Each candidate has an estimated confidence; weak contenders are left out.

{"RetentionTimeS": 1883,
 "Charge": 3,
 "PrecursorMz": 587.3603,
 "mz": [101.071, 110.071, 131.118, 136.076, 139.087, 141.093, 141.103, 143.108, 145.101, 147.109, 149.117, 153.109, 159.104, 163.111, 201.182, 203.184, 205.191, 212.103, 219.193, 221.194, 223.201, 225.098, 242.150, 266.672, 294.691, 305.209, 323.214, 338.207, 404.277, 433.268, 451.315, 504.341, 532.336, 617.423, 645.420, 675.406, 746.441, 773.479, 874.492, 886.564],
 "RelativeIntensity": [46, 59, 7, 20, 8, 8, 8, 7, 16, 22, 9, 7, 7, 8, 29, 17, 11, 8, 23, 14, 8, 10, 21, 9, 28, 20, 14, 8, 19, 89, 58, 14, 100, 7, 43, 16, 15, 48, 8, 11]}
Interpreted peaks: 101.07 imm. Q | 110.07 imm. H | 225.10 int(SH) | 242.15 int(LQ) | 294.69 y2^2 | 305.21 tag ion | 338.21 y3^2 | 433.27 b1 | 451.32 y1 | 504.34 a2 | 532.34 b2 | 617.42 a3 | 645.42 b3 | 675.41 y3 | 746.44 y4 | 773.48 b4 | 874.49 y5 | 886.56 b5
Likeliest peptide: [+304.2054]-QVLQLQASHK[+304.2054]
Confidence: 0.99
Close rivals: none found
PTMs: an iTRAQ 8-plex tag on the N-terminus and an iTRAQ 8-plex tag on K10
Elemental formula: C64[13C]14H134N22[15N]2O21
Monoisotopic mass: 1759.0566 Da
Intensity explained: 68%
Bond coverage: 9 of 9
Taxon: Capra hircus
Measured neutral mass: 1759.059 Da

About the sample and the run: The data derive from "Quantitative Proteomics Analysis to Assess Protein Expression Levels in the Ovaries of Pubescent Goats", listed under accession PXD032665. Sampled organism(s): Capra hircus. Sample details: strain: Anhui white goat; material: ovary; itraq mix: prepubertal and pubertal ovaries. Digestion: trypsin. Mass spectrometer used: Q Exactive HF.